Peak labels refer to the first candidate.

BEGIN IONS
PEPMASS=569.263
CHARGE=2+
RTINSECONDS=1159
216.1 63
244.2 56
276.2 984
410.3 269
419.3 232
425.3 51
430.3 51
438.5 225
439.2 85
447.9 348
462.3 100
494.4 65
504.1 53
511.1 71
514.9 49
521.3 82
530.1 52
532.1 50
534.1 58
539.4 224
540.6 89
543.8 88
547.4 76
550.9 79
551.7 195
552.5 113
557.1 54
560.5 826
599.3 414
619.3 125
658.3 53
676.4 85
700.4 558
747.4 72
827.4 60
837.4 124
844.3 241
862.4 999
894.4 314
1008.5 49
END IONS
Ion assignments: y2 (276.2); y4 (462.3); y5 (599.3); y6 (700.4); y7 (837.4); y7 2+ (419.3); y8 (894.4); y8 2+ (447.9); b2 (244.2); b5 (539.4); b6 (676.4); b7 (747.4); b8 (862.4); b5-H2O (521.3); b6-H2O (658.3); b8-H2O (844.3); a2 (216.1); a4 or y7-H2O 2+ (410.3); prec-H2O 2+ (560.5)
Possible peptides:
* GWGHTHADTR	99%
Mods: none
Formula: C48H68N18O15
Calculated monoisotopic mass: 1136.5112 Da
Intensity explained: 78%
Stretches of unproven order: G1-W2, T9-R10

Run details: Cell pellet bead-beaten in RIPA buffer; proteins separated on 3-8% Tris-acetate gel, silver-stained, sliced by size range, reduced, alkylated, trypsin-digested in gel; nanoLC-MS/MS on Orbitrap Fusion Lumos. Peptides were generated by digestion with trypsin. Measured on Orbitrap Fusion Lumos. The fragment scans are low resolution (about ±0.5 m/z).